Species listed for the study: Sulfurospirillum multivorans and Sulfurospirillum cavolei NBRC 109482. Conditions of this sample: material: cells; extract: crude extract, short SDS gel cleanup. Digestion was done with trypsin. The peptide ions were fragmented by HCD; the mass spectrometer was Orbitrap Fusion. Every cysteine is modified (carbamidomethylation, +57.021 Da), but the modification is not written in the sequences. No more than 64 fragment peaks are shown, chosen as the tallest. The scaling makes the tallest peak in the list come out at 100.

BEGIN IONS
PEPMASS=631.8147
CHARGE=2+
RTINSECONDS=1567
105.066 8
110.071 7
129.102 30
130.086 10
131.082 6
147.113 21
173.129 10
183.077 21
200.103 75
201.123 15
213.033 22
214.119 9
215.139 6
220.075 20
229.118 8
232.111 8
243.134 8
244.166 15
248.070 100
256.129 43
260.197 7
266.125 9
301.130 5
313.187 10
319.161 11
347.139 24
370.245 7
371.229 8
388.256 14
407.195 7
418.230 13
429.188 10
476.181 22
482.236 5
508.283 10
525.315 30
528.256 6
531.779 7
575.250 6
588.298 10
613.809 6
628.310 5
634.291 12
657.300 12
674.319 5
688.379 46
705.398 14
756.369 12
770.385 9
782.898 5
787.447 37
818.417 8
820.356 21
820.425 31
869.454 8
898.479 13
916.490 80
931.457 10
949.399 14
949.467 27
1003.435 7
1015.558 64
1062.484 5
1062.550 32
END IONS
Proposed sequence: SCVEVYHQLK
How sure: 0.99
Modifications: only the fixed ones
Formula: C55H87N15O17S
Calculated monoisotopic mass: 1261.6125 Da
Precursor error: +1.9 ppm
Share of listed intensity explained: 53%
Cleavages seen: 9 of 9
Protein: Enolase (eno, A0AA86ARF9)
Assigned peaks:
147.11	y1+
260.20	y2+
388.26	y3+
525.32	y4+
688.38	y5+
787.45	y6+
916.49	y7+
1015.56	y8+
508.28	y8++
588.30	y9++
248.07	b2+
347.14	b3+
476.18	b4+
575.25	b5+
1003.44	b8+
129.10	y1-H2O+
130.09	y1-NH3+
370.25	y3-H2O+
371.23	y3-NH3+
898.48	y7-H2O+
429.19	b7-H2O++
220.08	a2+
229.12	internal-VE
266.13	internal-HQ
301.13	internal-YH
528.26	internal-VYHQ
110.07	H immonium
Likely co-fragmented peptide: SLLEGEGSSGGGGR [z=2] - b2+ 201.12, y8+ 634.29, y10+ 820.36, y11+ 949.40, y12+ 1062.48